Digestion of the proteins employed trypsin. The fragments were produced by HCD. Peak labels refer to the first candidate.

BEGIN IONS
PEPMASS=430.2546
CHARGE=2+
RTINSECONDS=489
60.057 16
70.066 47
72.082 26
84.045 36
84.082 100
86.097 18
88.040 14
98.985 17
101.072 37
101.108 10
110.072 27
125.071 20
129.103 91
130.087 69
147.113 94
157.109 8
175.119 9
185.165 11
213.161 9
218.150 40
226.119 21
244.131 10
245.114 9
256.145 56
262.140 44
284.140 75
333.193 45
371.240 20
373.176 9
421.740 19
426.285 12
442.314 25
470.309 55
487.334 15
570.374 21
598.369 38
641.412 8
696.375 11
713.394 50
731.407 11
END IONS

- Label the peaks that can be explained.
  147.113 -> y1; 262.140 -> y2; 371.240 -> b3; 470.309 -> b4; 598.369 -> b5; 713.394 -> b6; 129.103 -> y1-H2O; 130.087 -> y1-NH3; 244.131 -> y2-H2O; 245.114 -> y2-NH3; 373.176 -> y3-NH3; 696.375 -> b6-NH3; 442.314 -> a4; 570.374 -> a5; 421.740 -> precursor-NH3++; 72.082 -> immonium V; 84.045 -> immonium Q-NH3; 84.082 -> immonium K-NH3; 86.097 -> immonium L/I; 88.040 -> immonium D; 101.072 -> immonium Q; 101.108 -> immonium K

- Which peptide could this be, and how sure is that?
  RLTVQDK
Confidence: 98%

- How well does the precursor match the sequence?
  The expected m/z is 430.2534, making the error +2.7 ppm.

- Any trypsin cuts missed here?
  The enzyme failed to cut after R1, giving a count of 1.

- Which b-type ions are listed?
  b3, b4, b5 and b6.

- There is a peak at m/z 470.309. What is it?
  The ion b4 gives the peak at m/z 470.309; it corresponds to the first 4 residues (RLTV), charge 1+.